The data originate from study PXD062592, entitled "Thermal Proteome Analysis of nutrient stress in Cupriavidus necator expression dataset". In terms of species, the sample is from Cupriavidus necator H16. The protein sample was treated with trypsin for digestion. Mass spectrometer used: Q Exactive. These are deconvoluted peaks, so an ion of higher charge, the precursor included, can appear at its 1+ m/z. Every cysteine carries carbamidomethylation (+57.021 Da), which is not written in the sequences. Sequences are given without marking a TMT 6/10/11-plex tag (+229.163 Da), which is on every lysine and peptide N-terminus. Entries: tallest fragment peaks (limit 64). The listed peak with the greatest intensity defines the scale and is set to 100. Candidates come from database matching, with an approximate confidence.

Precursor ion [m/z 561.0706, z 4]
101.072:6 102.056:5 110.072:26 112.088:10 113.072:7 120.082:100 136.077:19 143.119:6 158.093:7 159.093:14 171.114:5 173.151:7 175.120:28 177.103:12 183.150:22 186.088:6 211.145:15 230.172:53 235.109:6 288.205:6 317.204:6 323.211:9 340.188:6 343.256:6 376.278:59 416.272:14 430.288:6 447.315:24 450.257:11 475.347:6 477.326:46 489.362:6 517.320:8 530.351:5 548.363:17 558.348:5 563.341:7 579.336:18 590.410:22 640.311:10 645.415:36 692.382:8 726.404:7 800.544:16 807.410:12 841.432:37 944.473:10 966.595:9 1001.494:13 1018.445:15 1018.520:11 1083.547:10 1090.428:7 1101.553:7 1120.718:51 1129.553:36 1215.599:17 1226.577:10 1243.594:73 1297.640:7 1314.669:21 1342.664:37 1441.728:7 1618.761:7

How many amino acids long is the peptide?
Peptide length = 16 residues.

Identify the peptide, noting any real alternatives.
VTFDDHGQNVVPLITK [99%]

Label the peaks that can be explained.
Imm-Q (101.072); Imm-H (110.072); Imm-F (120.082); internal GQ-CO (158.093); internal PL-CO (183.150); internal GQ (186.088); internal PL (211.145); tag ion (230.172); y1 (376.278); b2 (430.288); y2 (477.326); y3 (590.410); b4 (692.382); y5 (800.544); b5 (807.410); b6 (944.473); b7 (1001.494); a8 (1101.553); b8 (1129.553); a9 (1215.599); b9-NH3 (1226.577); b9 (1243.594); a10 (1314.669); b10 (1342.664); b11 (1441.728)

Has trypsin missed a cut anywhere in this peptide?
It has none.